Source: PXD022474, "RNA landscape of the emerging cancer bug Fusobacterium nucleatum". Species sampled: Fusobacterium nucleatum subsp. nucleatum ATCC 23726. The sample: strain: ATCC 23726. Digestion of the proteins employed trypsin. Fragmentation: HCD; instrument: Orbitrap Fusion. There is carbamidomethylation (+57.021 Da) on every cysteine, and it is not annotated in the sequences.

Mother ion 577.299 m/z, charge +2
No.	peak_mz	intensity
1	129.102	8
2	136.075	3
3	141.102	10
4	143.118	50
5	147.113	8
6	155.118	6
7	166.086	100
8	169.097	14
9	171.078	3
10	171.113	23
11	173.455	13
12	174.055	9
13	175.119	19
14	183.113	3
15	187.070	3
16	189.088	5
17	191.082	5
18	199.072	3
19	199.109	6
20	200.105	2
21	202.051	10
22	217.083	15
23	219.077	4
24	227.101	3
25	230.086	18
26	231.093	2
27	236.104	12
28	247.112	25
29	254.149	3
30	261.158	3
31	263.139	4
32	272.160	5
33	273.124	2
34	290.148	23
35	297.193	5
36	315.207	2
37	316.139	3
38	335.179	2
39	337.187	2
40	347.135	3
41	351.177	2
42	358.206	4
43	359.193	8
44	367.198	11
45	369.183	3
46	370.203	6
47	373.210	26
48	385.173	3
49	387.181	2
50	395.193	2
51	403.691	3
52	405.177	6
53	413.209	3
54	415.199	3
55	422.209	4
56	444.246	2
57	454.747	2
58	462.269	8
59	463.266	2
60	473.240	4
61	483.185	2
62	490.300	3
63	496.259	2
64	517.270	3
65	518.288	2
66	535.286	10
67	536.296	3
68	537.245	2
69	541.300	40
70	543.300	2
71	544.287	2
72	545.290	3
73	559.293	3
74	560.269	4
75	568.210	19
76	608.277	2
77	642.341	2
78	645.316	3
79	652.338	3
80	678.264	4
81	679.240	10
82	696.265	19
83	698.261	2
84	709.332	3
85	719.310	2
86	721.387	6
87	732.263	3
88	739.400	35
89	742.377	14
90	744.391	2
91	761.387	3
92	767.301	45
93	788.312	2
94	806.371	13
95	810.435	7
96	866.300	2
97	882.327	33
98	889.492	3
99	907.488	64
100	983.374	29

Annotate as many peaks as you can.
129.102 = y1-H2O, 147.113 = y1, 183.113 = b2-CH4SO, 247.112 = b2, 367.198 = internal-PAPT, 370.203 = y7++, 373.210 = y3, 395.193 = internal-PAPE, 415.199 = b4, 444.246 = y4, 535.286 = internal-PAPTPA, 541.300 = y5, 642.341 = y6, 721.387 = y7-H2O, 739.400 = y7, 810.435 = y8, 907.488 = y9

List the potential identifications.
1) VM[+15.9949]PAPTPAPEK (confidence 99%)